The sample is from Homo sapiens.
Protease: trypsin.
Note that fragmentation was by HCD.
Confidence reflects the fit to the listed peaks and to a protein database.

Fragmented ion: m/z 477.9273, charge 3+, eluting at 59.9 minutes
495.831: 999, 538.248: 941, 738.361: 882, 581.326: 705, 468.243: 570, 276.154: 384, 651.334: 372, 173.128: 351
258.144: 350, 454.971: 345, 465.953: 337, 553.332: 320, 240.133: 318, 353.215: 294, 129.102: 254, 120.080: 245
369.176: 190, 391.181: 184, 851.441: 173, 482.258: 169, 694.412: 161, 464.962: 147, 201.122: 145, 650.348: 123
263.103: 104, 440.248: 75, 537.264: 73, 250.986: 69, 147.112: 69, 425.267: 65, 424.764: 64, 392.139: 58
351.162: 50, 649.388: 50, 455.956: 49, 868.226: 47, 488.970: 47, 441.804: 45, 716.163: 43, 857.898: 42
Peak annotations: 147.112 = y1 | 276.154 = y2 | 391.181 = y3 | 538.248 = y4 | 651.334 = y5 | 738.361 = y6 | 851.441 = y7 | 240.133 = b2 | 369.176 = b3 | 468.243 = b4 | 581.326 = b5 | 694.412 = b6 | 129.102 = y1-H2O | 258.144 = y2-H2O | 351.162 = b3-H2O | 440.248 = a4 | 553.332 = a5 | 173.128 = LS-CO internal | 201.122 = LS internal | 263.103 = FD internal | 120.080 = imm(F)
Best match: [Gln->pyro-Glu]-QKEVLLSLFDEK
Posterior probability: 99%
Modified residues: cyclisation to pyroglutamate on the N-terminus | Precursor error: -3.9 ppm | Matched intensity: 69% | Cleavages seen: 10 of 11 | Protein match: Tryptophan 2,3-dioxygenase (TDO2, P48775) | Protein positions: 260-271 | Species: Homo sapiens | Neutral mass: 1430.760 Da | Residues whose order the peaks leave open: Q1-K2